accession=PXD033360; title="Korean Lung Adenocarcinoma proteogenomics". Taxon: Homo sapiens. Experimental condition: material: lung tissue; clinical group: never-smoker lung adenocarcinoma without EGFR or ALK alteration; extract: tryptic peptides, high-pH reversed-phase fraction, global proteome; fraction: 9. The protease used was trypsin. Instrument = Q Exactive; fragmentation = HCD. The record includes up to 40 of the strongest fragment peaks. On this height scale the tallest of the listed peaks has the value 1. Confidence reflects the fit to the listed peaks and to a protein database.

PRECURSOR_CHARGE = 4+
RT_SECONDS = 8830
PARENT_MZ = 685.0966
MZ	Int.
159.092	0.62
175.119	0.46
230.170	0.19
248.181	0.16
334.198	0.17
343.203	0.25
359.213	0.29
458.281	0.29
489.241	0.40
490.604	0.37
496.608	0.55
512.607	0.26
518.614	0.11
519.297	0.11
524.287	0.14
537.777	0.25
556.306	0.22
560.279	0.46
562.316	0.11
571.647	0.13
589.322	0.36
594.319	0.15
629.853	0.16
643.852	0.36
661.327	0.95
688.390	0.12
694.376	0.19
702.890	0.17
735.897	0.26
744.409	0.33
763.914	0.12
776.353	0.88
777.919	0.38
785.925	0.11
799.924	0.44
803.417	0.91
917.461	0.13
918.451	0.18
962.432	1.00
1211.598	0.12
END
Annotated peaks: 962.432 [y8] | 661.327 [y6] | 803.417 [b5] | 776.353 [y7] | 159.092 [imm(W)] | 560.279 [y5] | 175.119 [y1] | 489.241 [y4] | 589.322 [b3] | 643.852 [b9++] | 458.281 [b2] | 359.213 [b1] | 537.777 [b7++] | 694.376 [b10++] | 230.170 [cleaved tag] | 918.451 [b6] | 594.319 [b8++] | 688.390 [b4]
Match: (tmt)-EVMVDDRLVTM(ox)QIWDTAGQER
Conf.: 90%
Precursor mass error: +5.8 ppm; Bond coverage: 16 of 20; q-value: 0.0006; Organism: Homo sapiens; Precursor neutral mass: 2736.357 Da; Residues whose order the peaks leave open: M11-I13, G18-E20